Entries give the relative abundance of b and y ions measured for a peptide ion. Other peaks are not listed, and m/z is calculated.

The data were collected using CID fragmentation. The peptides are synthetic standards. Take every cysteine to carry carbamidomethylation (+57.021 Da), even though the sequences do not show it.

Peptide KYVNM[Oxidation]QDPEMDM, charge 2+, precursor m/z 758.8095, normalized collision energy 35
265.085 9 y2
292.166 2 b2
391.234 10 b3
396.126 6 y3
496.729 2 b8 2+
505.277 4 b4
561.250 8 b9 2+
622.221 48 y5
626.770 12 b10 2+
652.312 8 b5
684.284 100 b11 2+
737.248 19 y6
780.371 12 b6
865.307 3 y7
895.398 67 b7
992.451 3 b8
1012.342 4 y8
1121.493 24 b9
1126.385 14 y9
1225.453 2 y10
1252.534 22 b10
1367.561 2 b11
1388.517 1 y11

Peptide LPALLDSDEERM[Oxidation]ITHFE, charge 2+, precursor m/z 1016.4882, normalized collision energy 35
395.265 6 b4
432.188 13 y3
508.349 4 b5
533.235 13 y4
623.376 16 b6
646.320 2 y5
661.788 1 y10 2+
693.832 5 b12 2+
705.304 5 y11 2+
710.408 3 b7
750.374 2 b13 2+
762.817 1 y12 2+
793.355 4 y6
800.898 4 b14 2+
819.359 6 y13 2+
825.435 18 b8
869.427 77 b15 2+
875.901 12 y14 2+
911.420 47 y15 2+
942.962 100 b16 2+
949.456 11 y7
954.478 7 b9
959.946 8 y16 2+
1078.499 7 y8
1083.520 4 b10
1207.541 15 y9
1239.622 5 b11
1322.568 5 y10
1386.657 4 b12
1409.600 20 y11
1499.741 22 b13
1524.627 8 y12
1600.789 17 b14
1637.711 4 y13
1737.848 2 b15

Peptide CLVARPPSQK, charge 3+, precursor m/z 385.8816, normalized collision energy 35
274.122 10 b2
275.171 1 y2
300.668 1 b5 2+
356.709 3 y6 2+
373.190 6 b3
392.227 16 y7 2+
441.761 100 y8 2+
498.303 6 y9 2+
505.266 2 b9 2+
556.309 3 y5

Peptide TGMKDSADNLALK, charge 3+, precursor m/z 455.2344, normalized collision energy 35
130.602 4 y2 2+
147.113 16 y1
159.076 17 b2
209.610 2 b4 2+
222.663 1 y4 2+
260.197 17 y2
267.123 2 b5 2+
279.684 4 y5 2+
290.117 6 b3
310.639 8 b6 2+
331.234 64 y3
337.198 49 y6 2+
346.158 25 b7 2+
403.671 29 b8 2+
416.232 11 y8 2+
418.212 11 b4
444.318 43 y4
460.693 6 b9 2+
517.235 27 b10 2+
533.239 8 b5
537.793 25 y10 2+
552.753 30 b11 2+
558.361 45 y5
603.313 98 y11 2+
609.295 20 b12 2+
620.271 16 b6
631.824 100 y12 2+
673.388 80 y6
691.308 19 b7
744.425 5 y7
806.335 11 b8
831.457 1 y8
920.378 7 b9
946.484 2 y9

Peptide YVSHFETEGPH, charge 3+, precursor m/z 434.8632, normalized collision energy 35
156.077 4 y1
263.139 13 b2
270.624 1 y5 2+
310.151 5 y3
317.653 2 b5 2+
350.171 5 b3
382.174 3 b6 2+
408.680 3 y7 2+
477.209 3 y8 2+
487.230 2 b4
497.219 2 b8 2+
520.725 100 y9 2+
525.730 2 b9 2+
540.241 8 y5
570.259 28 y10 2+
574.256 8 b10 2+
669.284 2 y6
763.341 1 b6
816.352 4 y7

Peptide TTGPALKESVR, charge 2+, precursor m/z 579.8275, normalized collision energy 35
175.119 4 y1
203.103 2 b2
361.219 9 y3
366.224 2 y6 2+
401.743 2 y7 2+
450.269 30 y8 2+
478.780 100 y9 2+
490.262 14 y4
529.304 21 y10 2+
541.298 4 b6
618.357 27 y5
669.393 1 b7
731.441 12 y6
798.436 4 b8
802.478 5 y7
885.468 1 b9
899.531 7 y8
956.552 17 y9
984.536 3 b10